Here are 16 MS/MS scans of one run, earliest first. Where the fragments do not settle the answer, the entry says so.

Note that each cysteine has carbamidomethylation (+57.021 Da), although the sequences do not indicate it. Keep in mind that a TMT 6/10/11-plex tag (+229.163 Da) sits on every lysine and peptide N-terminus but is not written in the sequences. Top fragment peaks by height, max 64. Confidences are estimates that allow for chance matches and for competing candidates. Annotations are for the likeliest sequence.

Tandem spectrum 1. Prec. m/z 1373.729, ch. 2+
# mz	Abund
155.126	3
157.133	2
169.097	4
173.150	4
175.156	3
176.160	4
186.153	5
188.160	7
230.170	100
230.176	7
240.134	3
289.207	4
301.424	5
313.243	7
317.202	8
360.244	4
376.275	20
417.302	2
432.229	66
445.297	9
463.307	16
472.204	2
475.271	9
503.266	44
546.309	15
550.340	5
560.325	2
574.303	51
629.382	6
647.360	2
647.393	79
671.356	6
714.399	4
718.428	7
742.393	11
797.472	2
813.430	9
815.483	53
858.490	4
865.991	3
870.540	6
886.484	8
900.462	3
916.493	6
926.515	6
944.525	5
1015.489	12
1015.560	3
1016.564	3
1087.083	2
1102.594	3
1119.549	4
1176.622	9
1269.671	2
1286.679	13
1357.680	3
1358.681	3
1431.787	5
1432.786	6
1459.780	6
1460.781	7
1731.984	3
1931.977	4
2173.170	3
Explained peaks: y1 +K = 376.275; y2 +S = 463.307; y3 +S = 550.340; y4 +P = 647.393; y5 +A = 718.428; y6 +P = 815.483; y7 +E = 944.525; y8 +A = 1015.560; y9 +S = 1102.594; y11 +PS = 1286.679; y13++ +SK = 865.991; b1 +S = 317.202; b2 +D = 432.229; b3 +A = 503.266; b4 +A = 574.303; b5 +P = 671.356; b6 +A = 742.393; b7 +A = 813.430; b8 +S = 900.462; b9 +D = 1015.489; b11 +SK = 1459.780; y2-H2O = 445.297; y4-H2O = 629.382; y6-H2O = 797.472; y7-H2O = 926.515; a1 = 289.207; a3 = 475.271; a4 = 546.309; a6 = 714.399; a11 = 1431.787; internal-AP = 169.097; internal-AAP = 240.134; internal-PSSAE = 472.204; internal-DSK = 560.325; internal-SDSK = 647.360; tag ion = 230.170; y8 M+1 = 1016.564; a11 M+1 = 1432.786; b11 M+1 = 1460.781
Candidates:
1) SDAAPAASDSKPSSAEPAPSSK with an M+1 precursor - 0.99

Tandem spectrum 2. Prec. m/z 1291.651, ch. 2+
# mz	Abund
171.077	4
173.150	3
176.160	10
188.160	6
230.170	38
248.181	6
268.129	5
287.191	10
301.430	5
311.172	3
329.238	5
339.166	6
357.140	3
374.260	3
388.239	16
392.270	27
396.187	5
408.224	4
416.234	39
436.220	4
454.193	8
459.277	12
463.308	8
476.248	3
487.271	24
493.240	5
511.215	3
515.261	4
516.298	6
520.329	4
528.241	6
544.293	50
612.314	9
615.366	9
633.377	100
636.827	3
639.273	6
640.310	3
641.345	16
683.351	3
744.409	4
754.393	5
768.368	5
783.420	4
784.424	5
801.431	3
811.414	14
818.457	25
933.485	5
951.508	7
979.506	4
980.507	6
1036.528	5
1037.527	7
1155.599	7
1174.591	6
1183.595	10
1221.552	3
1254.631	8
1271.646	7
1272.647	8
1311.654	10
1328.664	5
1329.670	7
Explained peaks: none made
Candidates: unidentified

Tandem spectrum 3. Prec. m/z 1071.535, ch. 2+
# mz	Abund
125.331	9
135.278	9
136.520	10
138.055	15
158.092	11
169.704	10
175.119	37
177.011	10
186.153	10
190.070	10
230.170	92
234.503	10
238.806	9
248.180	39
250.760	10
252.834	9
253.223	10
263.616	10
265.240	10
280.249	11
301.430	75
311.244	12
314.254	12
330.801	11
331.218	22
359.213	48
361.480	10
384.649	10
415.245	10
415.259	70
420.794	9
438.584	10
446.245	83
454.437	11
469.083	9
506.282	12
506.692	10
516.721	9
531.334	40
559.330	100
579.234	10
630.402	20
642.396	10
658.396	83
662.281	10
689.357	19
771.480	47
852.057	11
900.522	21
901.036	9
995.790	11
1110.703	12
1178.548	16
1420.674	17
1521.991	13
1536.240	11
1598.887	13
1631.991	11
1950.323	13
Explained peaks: y1 +R = 175.119; b1 +E = 359.213; b2 +S = 446.245; b3 +L = 559.330; b4 +V = 658.396; b5 +L = 771.480; b6 +E = 900.522; y1-NH3 = 158.092; y7-CH4SO = 689.357; a1 = 331.218; a3 = 531.334; a4 = 630.402; tag ion = 230.170
Candidates:
1) ESLVLEAGSGSEGSTSVM[Oxidation]R with an M+1 precursor - 0.90

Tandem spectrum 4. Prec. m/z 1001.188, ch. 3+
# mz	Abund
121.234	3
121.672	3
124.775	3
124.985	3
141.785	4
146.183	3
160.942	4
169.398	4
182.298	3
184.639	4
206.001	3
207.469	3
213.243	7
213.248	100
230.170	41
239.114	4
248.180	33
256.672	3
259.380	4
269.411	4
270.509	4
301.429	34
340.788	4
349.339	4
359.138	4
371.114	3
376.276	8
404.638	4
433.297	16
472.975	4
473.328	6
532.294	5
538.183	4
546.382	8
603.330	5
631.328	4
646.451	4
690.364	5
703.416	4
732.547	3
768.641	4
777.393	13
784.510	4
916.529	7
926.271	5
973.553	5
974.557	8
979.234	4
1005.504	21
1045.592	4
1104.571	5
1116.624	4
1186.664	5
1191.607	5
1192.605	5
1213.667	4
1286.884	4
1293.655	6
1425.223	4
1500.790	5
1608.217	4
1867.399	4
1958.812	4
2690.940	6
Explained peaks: y1 +K = 376.276; y2 +G = 433.297; y3 +L = 546.382; y7 = 916.529; y8 +G = 973.553; y11 +AAA = 1186.664; b3 +SQS = 532.294; b4 +A = 603.330; b5 +S = 690.364; b6 +S = 777.393; b8 +ID = 1005.504; b9 +V = 1104.571; b10 +S = 1191.607; tag ion = 230.170; y8 M+1 = 974.557; b10 M+1 = 1192.605
Candidates:
1) SQSASSIDVSTHAPSEAAAGPGSELGK with an M+2 precursor - 0.99

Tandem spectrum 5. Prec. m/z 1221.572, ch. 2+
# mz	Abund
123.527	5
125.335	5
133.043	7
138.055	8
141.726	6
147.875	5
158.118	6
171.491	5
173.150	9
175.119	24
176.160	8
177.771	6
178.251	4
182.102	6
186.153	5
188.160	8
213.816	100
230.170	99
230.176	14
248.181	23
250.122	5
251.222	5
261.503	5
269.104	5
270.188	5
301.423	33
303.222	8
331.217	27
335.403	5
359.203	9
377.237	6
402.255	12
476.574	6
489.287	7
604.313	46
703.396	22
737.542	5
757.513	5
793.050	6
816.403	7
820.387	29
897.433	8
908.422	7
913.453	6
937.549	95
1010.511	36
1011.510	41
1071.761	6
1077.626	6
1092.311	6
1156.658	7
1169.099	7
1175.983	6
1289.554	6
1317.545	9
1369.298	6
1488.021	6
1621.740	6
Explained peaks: y1 +R = 175.119; y3 +PS = 359.203; y8 = 816.403; y9 +P = 913.453; y10 +P = 1010.511; b1 +T = 331.217; b2 +A = 402.255; b3 +S = 489.287; b4 +D = 604.313; b6 +TD = 820.387; b10 = 1317.545; a1 = 303.222; a10 = 1289.554; immonium C(cam) = 133.043; tag ion = 230.170; y10 M+1 = 1011.510
Candidates:
1) TASDTDSSYCIPPPAGMTPSR with an M+2 precursor - 0.99

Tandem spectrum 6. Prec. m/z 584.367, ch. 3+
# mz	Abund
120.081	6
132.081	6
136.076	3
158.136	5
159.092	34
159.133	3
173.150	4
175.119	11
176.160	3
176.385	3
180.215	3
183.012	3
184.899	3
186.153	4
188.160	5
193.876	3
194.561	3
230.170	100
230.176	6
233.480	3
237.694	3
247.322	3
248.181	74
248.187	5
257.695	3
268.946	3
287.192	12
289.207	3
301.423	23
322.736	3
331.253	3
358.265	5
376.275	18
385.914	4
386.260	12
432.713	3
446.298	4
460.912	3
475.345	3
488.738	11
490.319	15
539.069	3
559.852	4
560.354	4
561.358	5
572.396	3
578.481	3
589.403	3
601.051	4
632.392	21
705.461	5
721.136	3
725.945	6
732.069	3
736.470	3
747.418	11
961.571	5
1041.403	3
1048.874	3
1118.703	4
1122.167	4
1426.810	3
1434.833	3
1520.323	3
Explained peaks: y1 +K = 376.275; y2 +N = 490.319; y3 +A = 561.358; y4 +A = 632.392; y5 +D = 747.418; b1 +G = 287.192; b2 +V = 386.260; b6 = 1118.703; b6++ = 559.852; a2 = 358.265; immonium F = 120.081; tag ion = 230.170; b6++ M+1 = 560.354
Candidates:
1) GVKFIDAANK with an M+1 precursor - 0.99

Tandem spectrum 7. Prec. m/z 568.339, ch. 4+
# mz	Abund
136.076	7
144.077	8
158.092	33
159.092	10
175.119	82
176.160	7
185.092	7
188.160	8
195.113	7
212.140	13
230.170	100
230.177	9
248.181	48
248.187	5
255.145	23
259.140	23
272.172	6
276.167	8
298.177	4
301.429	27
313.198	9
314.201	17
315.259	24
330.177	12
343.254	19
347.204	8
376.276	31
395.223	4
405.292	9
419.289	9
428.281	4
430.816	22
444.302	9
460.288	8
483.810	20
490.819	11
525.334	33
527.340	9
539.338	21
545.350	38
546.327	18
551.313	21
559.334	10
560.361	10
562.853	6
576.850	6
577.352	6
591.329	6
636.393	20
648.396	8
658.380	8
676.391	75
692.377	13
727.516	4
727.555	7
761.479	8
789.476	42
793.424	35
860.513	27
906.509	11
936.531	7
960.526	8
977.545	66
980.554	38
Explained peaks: y1 +K = 376.276; y2 +Y = 539.338; y3 +P = 636.393; b3++ +KIH = 419.289; b4++ +E = 483.810; b5++ +W = 576.850; immonium Y = 136.076; immonium W = 159.092; tag ion = 230.170; b5++ M+1 = 577.352
Candidates:
1) KIHEWVPPSTPYK with an M+1 precursor - 0.75

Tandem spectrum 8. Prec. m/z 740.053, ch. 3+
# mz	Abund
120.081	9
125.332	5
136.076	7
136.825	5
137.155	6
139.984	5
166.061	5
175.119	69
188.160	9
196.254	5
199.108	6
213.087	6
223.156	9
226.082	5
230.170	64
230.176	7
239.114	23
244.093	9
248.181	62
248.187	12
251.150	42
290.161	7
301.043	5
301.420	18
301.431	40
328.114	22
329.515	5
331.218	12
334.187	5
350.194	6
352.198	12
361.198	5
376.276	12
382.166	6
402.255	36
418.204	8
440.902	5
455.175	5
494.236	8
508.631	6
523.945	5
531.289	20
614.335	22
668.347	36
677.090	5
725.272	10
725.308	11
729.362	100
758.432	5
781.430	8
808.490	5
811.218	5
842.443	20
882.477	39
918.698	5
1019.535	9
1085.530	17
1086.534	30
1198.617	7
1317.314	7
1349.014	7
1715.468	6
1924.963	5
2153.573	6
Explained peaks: y1 +R = 175.119; y3 +QD = 418.204; y4 +L = 531.289; y5 +H = 668.347; y6 +L = 781.430; y7 +T = 882.477; y8 +H = 1019.535; b1 +T = 331.218; b2 +A = 402.255; b4 +PD = 614.335; b5 +D = 729.362; b6 +L = 842.443; b8 +QD = 1085.530; b9 +L = 1198.617; internal-PD = 213.087; internal-LH-CO = 223.156; internal-HT = 239.114; internal-QD = 244.093; internal-LH = 251.150; internal-PDD = 328.114; internal-LHT-H2O = 334.187; internal-LHT = 352.198; internal-QDLH = 494.236; tag ion = 230.170; b8 M+1 = 1086.534
Candidates:
1) TAPDDLQDLHTLHLQDR with an M+1 precursor - 0.99

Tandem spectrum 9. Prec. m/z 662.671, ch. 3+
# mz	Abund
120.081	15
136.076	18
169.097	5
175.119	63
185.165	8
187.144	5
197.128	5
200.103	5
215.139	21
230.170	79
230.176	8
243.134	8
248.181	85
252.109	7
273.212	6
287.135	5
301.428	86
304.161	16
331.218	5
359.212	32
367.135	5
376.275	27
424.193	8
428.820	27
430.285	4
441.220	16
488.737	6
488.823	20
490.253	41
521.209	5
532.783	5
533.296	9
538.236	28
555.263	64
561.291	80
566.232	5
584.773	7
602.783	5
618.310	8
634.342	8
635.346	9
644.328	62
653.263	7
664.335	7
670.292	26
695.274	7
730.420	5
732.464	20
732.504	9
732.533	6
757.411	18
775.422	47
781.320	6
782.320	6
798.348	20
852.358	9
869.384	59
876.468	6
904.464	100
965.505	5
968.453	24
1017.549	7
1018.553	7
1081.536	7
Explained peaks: y1 +R = 175.119; y2 +E = 304.161; y3 +H = 441.220; y4 +N = 555.263; y5 +D = 670.292; y6 +Q = 798.348; y7 +A = 869.384; y8 +V = 968.453; y9 +L = 1081.536; b1 +E = 359.212; b2 +M = 490.253; b3 +A = 561.291; b5 +TI = 775.422; b6 +E = 904.464; b7 +L = 1017.549; y2-NH3 = 287.135; y3-NH3 = 424.193; y4-NH3 = 538.236; y5-NH3 = 653.263; y6-NH3 = 781.320; y7-NH3 = 852.358; b4-H2O = 644.328; b5-H2O = 757.411; a1 = 331.218; a3 = 533.296; a6 = 876.468; internal-TI-CO = 187.144; internal-TI-H2O = 197.128; internal-AQ = 200.103; internal-TI = 215.139; internal-IE = 243.134; internal-NH = 252.109; internal-DNH = 367.135; tag ion = 230.170; y6-NH3 M+1 = 782.320; b7 M+1 = 1018.553
Candidates:
1) EMATIELVAQDNHER with an M+1 precursor - 0.99

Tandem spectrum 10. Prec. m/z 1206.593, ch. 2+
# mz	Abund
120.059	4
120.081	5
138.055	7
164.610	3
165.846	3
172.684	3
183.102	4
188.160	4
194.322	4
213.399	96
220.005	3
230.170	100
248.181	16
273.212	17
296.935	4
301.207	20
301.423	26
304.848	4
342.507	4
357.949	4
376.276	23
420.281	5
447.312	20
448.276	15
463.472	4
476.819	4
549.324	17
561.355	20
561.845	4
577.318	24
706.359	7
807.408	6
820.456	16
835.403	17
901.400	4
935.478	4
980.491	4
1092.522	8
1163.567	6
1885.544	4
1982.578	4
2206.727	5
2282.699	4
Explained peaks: y1 +K = 376.276; y2 +A = 447.312; y3 +N = 561.355; y5 +CV = 820.456; y6 +D = 935.478; b1 +A = 301.207; b2 +F = 448.276; b3 +E = 577.318; b4 +E = 706.359; b5 +E = 835.403; a1 = 273.212; a2 = 420.281; a3 = 549.324; a5 = 807.408; immonium F = 120.081; tag ion = 230.170
Candidates:
1) AFEEEQQAQWDCVNAK with an M+1 precursor - 0.95

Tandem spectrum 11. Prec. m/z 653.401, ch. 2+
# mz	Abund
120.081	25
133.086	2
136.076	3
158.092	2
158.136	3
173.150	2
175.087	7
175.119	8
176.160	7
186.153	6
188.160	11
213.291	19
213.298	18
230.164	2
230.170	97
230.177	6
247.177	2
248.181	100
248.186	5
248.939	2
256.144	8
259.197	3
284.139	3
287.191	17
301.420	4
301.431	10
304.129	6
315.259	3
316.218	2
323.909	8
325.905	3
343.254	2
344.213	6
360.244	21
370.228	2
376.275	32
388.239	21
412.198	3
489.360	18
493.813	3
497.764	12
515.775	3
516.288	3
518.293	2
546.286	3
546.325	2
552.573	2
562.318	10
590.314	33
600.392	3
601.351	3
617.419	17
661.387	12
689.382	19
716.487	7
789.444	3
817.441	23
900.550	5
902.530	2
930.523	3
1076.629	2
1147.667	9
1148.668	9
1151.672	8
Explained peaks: y1 +K = 376.275; y2 +L = 489.360; y3 +Q = 617.419; y4 +V = 716.487; b1 +G = 287.191; b2 +T = 388.239; b3 +W[Oxidation] = 590.314; b4 +V = 689.382; b5 +Q = 817.441; b6 +L = 930.523; y3-NH3 = 600.392; b2-H2O = 370.228; a1 = 259.197; a2 = 360.244; a3 = 562.318; a4 = 661.387; a5 = 789.444; a6 = 902.530; tag ion = 230.170
Candidates:
1) GTW[Oxidation]VQLK - 0.90

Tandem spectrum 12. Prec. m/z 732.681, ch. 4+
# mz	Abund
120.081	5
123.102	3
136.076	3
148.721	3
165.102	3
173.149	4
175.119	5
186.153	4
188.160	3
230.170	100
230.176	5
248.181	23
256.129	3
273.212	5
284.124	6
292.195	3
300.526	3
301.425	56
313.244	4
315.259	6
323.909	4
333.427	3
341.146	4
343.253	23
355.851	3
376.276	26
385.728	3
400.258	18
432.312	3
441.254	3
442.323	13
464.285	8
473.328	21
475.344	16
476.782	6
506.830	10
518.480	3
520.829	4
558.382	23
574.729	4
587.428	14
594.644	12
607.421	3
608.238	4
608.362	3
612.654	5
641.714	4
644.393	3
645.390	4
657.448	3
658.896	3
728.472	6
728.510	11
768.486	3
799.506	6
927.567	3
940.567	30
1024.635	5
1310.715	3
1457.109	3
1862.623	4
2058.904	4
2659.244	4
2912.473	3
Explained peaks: y1 +K = 376.276; y2 +V = 475.344; b1 +K = 587.428; b3 +PD = 799.506; b3++ = 400.258; b4 +Q = 927.567; b4++ = 464.285; b5++ +I = 520.829; b10+++ = 641.714; immonium F = 120.081; immonium Y = 136.076; tag ion = 230.170
Candidates:
1) KPDQIFQSYKP[Oxidation]GEVMVK with an M+1 precursor - 0.65
2) KPDQIFQSYKPGEVM[Oxidation]VK with an M+1 precursor - 0.15
The doubt is over which residue is modified.

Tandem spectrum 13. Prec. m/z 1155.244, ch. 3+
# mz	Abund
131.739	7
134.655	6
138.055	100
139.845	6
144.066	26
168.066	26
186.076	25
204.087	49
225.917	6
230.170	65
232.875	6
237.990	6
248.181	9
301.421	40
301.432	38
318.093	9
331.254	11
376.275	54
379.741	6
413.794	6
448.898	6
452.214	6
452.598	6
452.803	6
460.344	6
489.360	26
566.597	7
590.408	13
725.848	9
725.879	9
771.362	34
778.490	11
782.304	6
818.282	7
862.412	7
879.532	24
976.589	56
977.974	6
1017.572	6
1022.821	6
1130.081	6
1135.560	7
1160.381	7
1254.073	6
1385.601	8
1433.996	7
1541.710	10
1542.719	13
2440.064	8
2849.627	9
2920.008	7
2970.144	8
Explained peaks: y1 +K = 376.275; y2 +L = 489.360; y3 +T = 590.408; y5 +ST = 778.490; y6 +T = 879.532; y7 +P = 976.589; b11 = 1541.710; b11++ = 771.362; b13-H2O++ = 862.412; internal-SDD = 318.093; tag ion = 230.170; b11 M+1 = 1542.719
Candidates:
1) VNRPGWNEEDDISVSDDSELPTSTTLK with an M+1 precursor - 0.80

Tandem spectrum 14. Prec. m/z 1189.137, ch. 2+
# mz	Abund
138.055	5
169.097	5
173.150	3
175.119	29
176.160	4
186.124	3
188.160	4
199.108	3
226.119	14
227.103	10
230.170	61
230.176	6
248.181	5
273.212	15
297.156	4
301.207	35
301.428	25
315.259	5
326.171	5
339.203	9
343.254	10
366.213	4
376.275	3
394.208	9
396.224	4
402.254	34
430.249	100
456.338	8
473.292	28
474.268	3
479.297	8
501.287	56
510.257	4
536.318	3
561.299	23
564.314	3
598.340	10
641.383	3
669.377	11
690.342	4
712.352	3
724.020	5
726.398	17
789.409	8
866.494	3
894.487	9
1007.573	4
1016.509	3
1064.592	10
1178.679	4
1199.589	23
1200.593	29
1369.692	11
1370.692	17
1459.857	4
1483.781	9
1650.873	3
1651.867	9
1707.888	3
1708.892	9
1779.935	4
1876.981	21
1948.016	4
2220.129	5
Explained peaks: y1 +R = 175.119; y4 +GLE = 474.268; y5 +S = 561.299; y6 +E = 690.342; y7 +V = 789.409; y11 = 1199.589; y13 +GL = 1369.692; y16 +PAL = 1650.873; y17 +G = 1707.888; b1 +A = 301.207; b2 +E = 430.249; b3 +A = 501.287; b4 +P = 598.340; b5 +A = 669.377; b6 +G = 726.398; b8 +PA = 894.487; b9 +L = 1007.573; b10 +G = 1064.592; a1 = 273.212; a2 = 402.254; a3 = 473.292; a5 = 641.383; a8 = 866.494; internal-AP = 169.097; internal-PE-CO = 199.108; internal-PAG = 226.119; internal-PE = 227.103; internal-APAG = 297.156; internal-PEV = 326.171; internal-GPAL = 339.203; internal-PAGPA = 394.208; internal-PSPEV = 510.257; tag ion = 230.170; y11 M+1 = 1200.593; y13 M+1 = 1370.692; y16 M+1 = 1651.867; y17 M+1 = 1708.892
Candidates:
1) AEAPAGPALGLPSPEVESGLER with an M+1 precursor - 0.99

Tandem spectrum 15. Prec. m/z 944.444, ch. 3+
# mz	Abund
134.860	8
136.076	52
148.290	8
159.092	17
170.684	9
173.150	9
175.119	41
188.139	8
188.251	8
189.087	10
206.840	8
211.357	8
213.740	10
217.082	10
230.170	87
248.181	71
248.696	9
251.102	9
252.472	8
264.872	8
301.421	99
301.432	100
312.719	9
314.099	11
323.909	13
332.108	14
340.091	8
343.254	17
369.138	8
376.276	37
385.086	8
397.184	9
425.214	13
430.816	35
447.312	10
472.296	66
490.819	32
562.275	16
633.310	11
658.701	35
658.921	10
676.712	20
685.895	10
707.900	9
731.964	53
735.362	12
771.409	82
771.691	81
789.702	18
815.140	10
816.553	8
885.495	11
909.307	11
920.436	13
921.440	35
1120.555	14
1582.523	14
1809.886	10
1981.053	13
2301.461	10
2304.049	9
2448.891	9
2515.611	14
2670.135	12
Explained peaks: y1 +R = 175.119; y3 +SY = 425.214; y4 +H = 562.275; y5 +A = 633.310; y7 +WT = 920.436; y9 +SI = 1120.555; b1 +L = 343.254; b2 +E = 472.296; b5 +PSD = 771.409; internal-SED-H2O = 314.099; internal-SED = 332.108; internal-TAHS = 397.184; immonium Y = 136.076; immonium W = 159.092; tag ion = 230.170; y7 M+1 = 921.440
Candidates:
1) LEPSDLSEDSEYDSIWTAHSYR with an M+2 precursor - 0.90

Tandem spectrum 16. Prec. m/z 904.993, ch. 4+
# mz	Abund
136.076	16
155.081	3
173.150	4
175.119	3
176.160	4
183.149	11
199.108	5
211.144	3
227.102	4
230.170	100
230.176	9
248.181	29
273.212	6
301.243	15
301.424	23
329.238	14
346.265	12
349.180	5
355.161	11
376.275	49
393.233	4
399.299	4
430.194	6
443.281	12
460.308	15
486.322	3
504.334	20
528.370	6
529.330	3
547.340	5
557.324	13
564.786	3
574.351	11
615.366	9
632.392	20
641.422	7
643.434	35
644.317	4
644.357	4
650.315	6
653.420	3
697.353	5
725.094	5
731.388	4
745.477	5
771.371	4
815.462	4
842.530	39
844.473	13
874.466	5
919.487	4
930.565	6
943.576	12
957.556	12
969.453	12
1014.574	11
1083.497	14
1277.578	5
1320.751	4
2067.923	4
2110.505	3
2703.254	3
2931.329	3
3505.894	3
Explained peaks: y1 +K = 376.275; y2 +Q = 504.334; y3 +Q = 632.392; y4 +L = 745.477; y5 +P = 842.530; y6 +T = 943.576; b1 +Y = 393.233; b6 = 969.453; b7 +N = 1083.497; b9 +HG = 1277.578; b11++ +IK = 874.466; y2-H2O = 486.322; y3-NH3 = 615.366; internal-PEQ = 355.161; internal-GIK = 528.370; internal-PPTPEQ = 650.315; internal-KPPT = 653.420; immonium Y = 136.076; tag ion = 230.170
Candidates:
1) YTLCSDNHGIKPPTPEQYLTPLQQK with an M+1 precursor - 0.90

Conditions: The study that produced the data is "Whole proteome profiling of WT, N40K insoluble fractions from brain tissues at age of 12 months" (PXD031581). Sample species: Mus musculus. Experimental condition: run type: fraction series; material: hippocampus; time: 12 months of age; extract: RIPA-insoluble fraction (8 M urea, 2% SDS); tmt mix: wild type and N40K transgenic; fraction: 30. The proteins were cleaved with trypsin. Instrument: Q Exactive HF (fragmentation by HCD).